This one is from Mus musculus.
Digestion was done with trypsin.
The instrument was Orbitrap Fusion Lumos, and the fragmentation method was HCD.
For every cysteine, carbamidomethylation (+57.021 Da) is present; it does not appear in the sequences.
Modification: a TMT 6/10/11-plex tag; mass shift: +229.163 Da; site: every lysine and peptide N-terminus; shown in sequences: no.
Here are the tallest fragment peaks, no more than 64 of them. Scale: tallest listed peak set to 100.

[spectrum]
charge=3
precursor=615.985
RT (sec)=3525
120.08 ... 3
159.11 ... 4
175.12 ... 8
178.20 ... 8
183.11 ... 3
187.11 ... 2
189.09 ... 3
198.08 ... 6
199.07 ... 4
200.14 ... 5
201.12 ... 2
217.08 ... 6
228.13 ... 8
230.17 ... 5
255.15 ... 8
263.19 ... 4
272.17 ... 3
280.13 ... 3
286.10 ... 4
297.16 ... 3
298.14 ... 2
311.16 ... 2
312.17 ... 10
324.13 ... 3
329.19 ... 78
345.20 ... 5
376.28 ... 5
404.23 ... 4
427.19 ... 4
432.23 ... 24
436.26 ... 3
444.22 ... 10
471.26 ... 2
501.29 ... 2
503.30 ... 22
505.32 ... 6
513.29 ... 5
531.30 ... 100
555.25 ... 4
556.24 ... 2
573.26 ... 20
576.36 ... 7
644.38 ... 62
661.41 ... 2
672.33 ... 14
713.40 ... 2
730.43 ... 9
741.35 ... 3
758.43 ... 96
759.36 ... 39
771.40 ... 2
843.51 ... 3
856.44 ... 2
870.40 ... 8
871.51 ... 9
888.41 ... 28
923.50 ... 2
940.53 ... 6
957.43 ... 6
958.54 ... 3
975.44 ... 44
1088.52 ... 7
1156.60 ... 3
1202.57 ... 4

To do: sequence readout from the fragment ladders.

Charge 3+ and m/z 615.985 put the neutral mass of the precursor at 1844.933 Da.

y ladder, read from the C-terminal end, beginning with water plus a proton (19.018):
y1 175.12: +156.10 = R
y2 272.17: +97.05 = P
y3 329.19: +57.02 = G
y4 444.22: +115.03 = D
y5 573.26: +129.04 = E
y6 672.33: +99.07 = V
y7 759.36: +87.03 = S
y8 888.41: +129.05 = E
y9 975.44: +87.03 = S
y10 1088.52: +113.08 = L/I
y11 1202.57: +114.05 = N
Between the last y ion and the whole peptide (MH+): 643.37 = a gap of unknown composition

b series, N-terminal residue first, counted from a proton (1.007):
b1 345.20: +344.19 = D with the terminal +229.16
b2 432.23: +87.03 = S
b3 531.30: +99.07 = V
b4 644.38: +113.08 = L/I
b5 758.43: +114.05 = N
b6 871.51: +113.08 = L/I
b7 958.54: +87.03 = S

Calculated mass 1844.932 Da; matched peptide DSVINLSESVEDGPR. The mass differences alone cannot distinguish L from I.

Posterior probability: 0.99
Annotation: 159.11: internal SV-CO, 175.12: y(1), 183.11: internal LS-H2O, 187.11: internal SV, 189.09: internal SE-CO, 199.07: internal SE-H2O, 200.14: internal IN-CO, 201.12: internal LS, 217.08: internal SE, 228.13: internal IN, 230.17: tag ion, 255.15: y(2)-NH3, 272.17: y(2), 312.17: y(3)-NH3, 329.19: y(3), 345.20: b(1), 404.23: a(2), 427.19: y(4)-NH3, 432.23: b(2), 444.22: y(4), 503.30: a(3), 513.29: b(3)-H2O, 531.30: b(3), 555.25: y(5)-H2O, 556.24: y(5)-NH3, 573.26: y(5), 644.38: b(4), 672.33: y(6), 730.43: a(5), 741.35: y(7)-H2O, 758.43: b(5), 759.36: y(7), 843.51: a(6), 870.40: y(8)-H2O, 871.51: b(6), 888.41: y(8), 940.53: b(7)-H2O, 957.43: y(9)-H2O, 958.54: b(7), 975.44: y(9), 1088.52: y(10), 1156.60: b(9)-H2O, 1202.57: y(11)